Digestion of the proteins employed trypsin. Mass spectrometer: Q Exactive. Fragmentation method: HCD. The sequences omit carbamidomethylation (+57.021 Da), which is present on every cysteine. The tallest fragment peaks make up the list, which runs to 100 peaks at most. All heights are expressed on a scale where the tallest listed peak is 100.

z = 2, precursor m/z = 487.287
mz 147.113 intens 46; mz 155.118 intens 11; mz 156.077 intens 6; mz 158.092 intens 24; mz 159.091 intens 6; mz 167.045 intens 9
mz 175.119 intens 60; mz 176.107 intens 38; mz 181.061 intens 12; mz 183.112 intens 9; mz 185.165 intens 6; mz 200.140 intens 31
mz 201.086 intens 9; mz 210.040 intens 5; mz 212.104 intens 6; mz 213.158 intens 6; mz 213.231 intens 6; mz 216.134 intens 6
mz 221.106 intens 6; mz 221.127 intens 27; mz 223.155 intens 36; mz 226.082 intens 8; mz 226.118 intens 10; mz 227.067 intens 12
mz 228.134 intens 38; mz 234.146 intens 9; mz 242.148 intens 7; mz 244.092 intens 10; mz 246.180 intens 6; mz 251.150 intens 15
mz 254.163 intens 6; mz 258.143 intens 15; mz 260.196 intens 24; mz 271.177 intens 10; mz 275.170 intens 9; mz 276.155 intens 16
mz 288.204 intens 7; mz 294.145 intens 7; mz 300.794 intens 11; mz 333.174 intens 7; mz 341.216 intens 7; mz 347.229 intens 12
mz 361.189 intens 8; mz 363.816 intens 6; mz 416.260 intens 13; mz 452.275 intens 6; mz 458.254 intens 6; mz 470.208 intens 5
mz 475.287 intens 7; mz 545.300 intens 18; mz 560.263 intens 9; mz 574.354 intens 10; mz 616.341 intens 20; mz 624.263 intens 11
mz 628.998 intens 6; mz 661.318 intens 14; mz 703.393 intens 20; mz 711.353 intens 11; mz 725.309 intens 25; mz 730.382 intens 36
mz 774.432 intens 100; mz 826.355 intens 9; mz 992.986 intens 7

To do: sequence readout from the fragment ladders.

Precursor: m/z 487.287; charge: 2+; neutral mass: 972.559 Da.

With water plus a proton (19.018) as the starting point, the y ladder from the C-terminus reads:
y1 147.113: +128.095 = K
y2 260.196: +113.083 = L/I
y3 347.229: +87.033 = S
y4 475.287: +128.058 = Q
y5 574.354: +99.067 = V
y6 703.393: +129.039 = E
y7 774.432: +71.039 = A
Remaining mass between the last y ion and MH+: 199.13 = possibly A + K

b ladder as read from the N-terminus, with a proton (1.007) as the base:
b2 200.140: +199.133 = possibly A + K
b3 271.177: +71.037 = A

Combined: [gap 199.133]AEVQSLK. These steps give only the mass of each gap. Each L may be isoleucine.

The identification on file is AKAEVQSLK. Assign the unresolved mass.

AK accounts for the 199.133 gap (calc. 199.132).
The peptide's calculated mass is 972.560 Da.

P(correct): 0.99
Peak identities:
774.432  y(7)
147.113  y(1)
200.140  b(2)
260.196  y(2)
703.393  y(6)
347.229  y(3)
271.177  b(3)
574.354  y(5)
183.112  b(2)-NH3
475.287  y(4)
458.254  y(4)-NH3